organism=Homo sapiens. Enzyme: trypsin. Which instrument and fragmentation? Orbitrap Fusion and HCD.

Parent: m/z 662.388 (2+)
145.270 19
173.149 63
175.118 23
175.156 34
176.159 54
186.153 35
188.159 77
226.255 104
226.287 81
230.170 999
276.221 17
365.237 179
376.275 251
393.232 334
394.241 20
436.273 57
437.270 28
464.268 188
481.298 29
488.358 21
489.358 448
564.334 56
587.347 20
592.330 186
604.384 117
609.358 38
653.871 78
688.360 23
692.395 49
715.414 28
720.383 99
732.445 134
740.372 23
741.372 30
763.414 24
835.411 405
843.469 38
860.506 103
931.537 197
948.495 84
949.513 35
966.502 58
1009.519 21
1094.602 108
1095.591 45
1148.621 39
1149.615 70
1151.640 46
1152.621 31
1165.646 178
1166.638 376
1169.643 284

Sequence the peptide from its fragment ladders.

The precursor m/z of 662.388 at charge 2+ translates to a neutral mass of 1322.761 Da.

y series, read from the C-terminus, starting from water plus a proton (19.018):
y1 376.275: +357.257 = K(+229.16)
y2 489.358: +113.083 = L/I
y3 604.384: +115.026 = D
y4 732.445: +128.061 = Q
y5 860.506: +128.061 = Q
y6 931.537: +71.031 = A
Subtracting the last y ion from MH+: 392.23 = Y with the terminal +229.16

b series, read from the N-terminus, starting from a proton (1.007):
b1 393.232: +392.225 = Y with the terminal +229.16
b2 464.268: +71.036 = A
b3 592.330: +128.062 = Q
b4 720.383: +128.053 = Q
b5 835.411: +115.028 = D
b6 948.495: +113.084 = L/I
Beyond the last b ion, up to the whole peptide (MH+, less water): 357.26 = K(+229.16)

(+229.16)-YAQQDLK(+229.16) matches; calculated mass 1322.760 Da. Telling L from I takes more than these masses.

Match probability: 0.99
Interpreted peaks:
230.17 intact tag
365.24 a1
376.28 y1
393.23 b1
436.27 a2
464.27 b2
489.36 y2
564.33 a3
592.33 b3
604.38 y3
653.87 precursor-NH3^2
715.41 y4-NH3
720.38 b4
732.45 y4
835.41 b5
843.47 y5-NH3
860.51 y5
931.54 y6
948.50 b6